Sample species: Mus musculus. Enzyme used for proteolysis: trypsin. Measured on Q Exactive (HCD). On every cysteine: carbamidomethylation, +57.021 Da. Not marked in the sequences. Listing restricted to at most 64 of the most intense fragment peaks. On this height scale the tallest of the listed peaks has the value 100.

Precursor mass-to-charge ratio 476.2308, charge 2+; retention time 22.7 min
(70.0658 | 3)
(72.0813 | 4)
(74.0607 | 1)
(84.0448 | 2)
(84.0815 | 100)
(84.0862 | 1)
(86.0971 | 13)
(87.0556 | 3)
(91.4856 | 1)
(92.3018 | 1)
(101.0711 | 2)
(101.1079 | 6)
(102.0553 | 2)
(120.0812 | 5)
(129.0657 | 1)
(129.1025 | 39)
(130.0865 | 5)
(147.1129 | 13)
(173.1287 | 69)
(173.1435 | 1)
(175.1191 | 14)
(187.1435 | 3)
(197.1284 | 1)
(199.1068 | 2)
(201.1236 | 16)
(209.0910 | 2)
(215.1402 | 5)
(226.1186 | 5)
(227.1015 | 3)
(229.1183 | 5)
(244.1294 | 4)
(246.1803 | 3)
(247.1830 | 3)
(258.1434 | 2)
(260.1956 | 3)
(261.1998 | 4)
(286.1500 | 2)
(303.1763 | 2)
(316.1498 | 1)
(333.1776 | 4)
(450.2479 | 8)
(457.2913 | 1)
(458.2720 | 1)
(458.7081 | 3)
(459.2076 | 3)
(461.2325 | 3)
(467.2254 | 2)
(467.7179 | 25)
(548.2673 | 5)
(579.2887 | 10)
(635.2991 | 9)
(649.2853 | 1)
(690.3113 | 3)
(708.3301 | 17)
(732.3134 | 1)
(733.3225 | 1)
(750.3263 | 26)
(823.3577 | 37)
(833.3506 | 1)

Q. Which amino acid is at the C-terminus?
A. R = arginine.

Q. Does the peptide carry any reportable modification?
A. No, none.

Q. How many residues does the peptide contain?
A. Its length is 7 residues.

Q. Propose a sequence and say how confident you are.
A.
- KDEEFQR | confident

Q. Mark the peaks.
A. 84.0448: imm(E-H2O) | 84.0815: imm(K-NH3) | 101.0711: imm(Q) | 101.1079: a1 | 102.0553: imm(E) | 120.0812: imm(F) | 175.1191: y1 | 226.1186: b2-H2O | 227.1015: b2-NH3 | 244.1294: b2 | 286.1500: y2-NH3 | 303.1763: y2 | 450.2479: y3 | 467.2254: prec-H2O++ | 467.7179: prec-NH3++ | 579.2887: y4 | 649.2853: b5 | 708.3301: y5 | 823.3577: y6